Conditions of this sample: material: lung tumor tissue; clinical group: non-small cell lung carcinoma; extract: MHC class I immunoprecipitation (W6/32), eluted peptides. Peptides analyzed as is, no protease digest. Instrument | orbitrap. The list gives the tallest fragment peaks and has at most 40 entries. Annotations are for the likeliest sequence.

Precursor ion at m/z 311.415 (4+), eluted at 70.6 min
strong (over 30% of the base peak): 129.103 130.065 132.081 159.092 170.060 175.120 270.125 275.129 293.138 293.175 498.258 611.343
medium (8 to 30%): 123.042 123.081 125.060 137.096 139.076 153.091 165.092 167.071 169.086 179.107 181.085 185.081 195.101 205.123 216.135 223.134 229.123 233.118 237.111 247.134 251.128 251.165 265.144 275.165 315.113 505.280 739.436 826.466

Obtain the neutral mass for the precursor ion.
The neutral mass is 1241.631 Da, from (m/z − 1.00728) × 4.

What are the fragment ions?
ion	m/z
y1 +R	175.120
y3 +WH	498.258
y4 +L	611.343
y5 +K	739.436
y6 +S	826.466
immonium W	159.092

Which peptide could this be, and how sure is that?
EWTSKLWHR (99%)

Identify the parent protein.
Vacuole membrane protein 1 (VMP1, Q96GC9), residues 67 to 75.